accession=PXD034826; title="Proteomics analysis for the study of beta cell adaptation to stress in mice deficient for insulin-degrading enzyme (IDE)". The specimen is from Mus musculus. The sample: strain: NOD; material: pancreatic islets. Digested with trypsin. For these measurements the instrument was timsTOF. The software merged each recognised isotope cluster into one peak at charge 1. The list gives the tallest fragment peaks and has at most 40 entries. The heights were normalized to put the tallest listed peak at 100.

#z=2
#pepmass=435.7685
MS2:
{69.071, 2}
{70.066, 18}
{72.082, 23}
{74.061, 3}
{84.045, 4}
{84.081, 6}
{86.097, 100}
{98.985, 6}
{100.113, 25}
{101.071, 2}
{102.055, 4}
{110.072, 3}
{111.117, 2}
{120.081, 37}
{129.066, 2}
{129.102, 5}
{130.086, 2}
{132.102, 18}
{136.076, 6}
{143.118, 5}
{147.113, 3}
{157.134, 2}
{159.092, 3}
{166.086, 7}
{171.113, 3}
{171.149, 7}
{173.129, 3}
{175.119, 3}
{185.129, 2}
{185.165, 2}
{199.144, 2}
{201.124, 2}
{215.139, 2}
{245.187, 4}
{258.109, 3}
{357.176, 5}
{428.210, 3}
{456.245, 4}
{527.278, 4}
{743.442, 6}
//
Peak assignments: none
Ranked matches: unknown